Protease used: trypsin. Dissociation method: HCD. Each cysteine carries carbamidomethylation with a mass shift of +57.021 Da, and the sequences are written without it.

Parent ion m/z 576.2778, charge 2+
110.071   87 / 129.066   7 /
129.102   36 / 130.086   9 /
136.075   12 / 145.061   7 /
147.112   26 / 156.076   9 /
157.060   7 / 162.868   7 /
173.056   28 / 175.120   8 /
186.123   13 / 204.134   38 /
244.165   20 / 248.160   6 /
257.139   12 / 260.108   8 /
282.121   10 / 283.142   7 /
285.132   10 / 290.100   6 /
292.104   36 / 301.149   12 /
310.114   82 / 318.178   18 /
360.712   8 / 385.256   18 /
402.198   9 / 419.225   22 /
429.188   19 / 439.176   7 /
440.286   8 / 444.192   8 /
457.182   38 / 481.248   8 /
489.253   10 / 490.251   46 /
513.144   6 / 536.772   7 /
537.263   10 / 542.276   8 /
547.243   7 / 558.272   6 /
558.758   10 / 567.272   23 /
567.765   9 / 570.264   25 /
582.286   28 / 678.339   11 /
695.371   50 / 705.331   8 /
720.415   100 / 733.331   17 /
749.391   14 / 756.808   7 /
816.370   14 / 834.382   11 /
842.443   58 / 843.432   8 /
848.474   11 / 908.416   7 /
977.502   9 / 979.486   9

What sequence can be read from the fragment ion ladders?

The neutral mass of the precursor (m/z 576.2778, 2+) is 1150.541 Da.

y ladder as read from the C-terminus, with water plus a proton (19.018) as the base:
y1 147.112: +128.094 = K
y2 204.134: +57.022 = G
y3 318.178: +114.044 = N
y4 419.225: +101.047 = T
y5 582.286: +163.061 = Y
y6 695.371: +113.085 = L/I
y7 842.443: +147.072 = F
y8 979.486: +137.043 = H
MH+ minus the last y ion: 172.06 = possibly D + G

b series, read from the N-terminus, beginning at a proton (1.007):
b2 173.056: +172.049 = possibly D + G
b3 310.114: +137.058 = H
b4 457.182: +147.068 = F
b5 570.264: +113.082 = L/I
b6 733.331: +163.067 = Y
b7 834.382: +101.051 = T
MH+ less water exceeds the last b ion by 299.16, corresponding to possibly L/I + W

Result: [172.049]HFLYTNGK, incomplete where a mass is shown. Mass does not tell L from I, so L stands for either.

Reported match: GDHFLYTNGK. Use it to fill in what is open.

GD weighs 172.048, for the gap of 172.049.
Its calculated mass is 1150.541 Da, and the precursor gives 1150.541.

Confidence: confident, 99%
What each peak is: 147.11 -> y1, 204.13 -> y2, 318.18 -> y3, 419.23 -> y4, 582.29 -> y5, 695.37 -> y6, 842.44 -> y7, 979.49 -> y8, 490.25 -> y8++, 173.06 -> b2, 310.11 -> b3, 457.18 -> b4, 570.26 -> b5, 733.33 -> b6, 834.38 -> b7, 129.10 -> y1-H2O, 130.09 -> y1-NH3, 186.12 -> y2-H2O, 301.15 -> y3-NH3, 402.20 -> y4-NH3, 678.34 -> y6-NH3, 481.25 -> y8-H2O++, 292.10 -> b3-H2O, 439.18 -> b4-H2O, 816.37 -> b7-H2O, 145.06 -> a2, 282.12 -> a3, 429.19 -> a4, 705.33 -> a6, 567.27 -> precursor-H2O++, 567.77 -> precursor-NH3++, 257.14 -> internal-HF-CO, 285.13 -> internal-HF, 110.07 -> immonium H, 136.08 -> immonium Y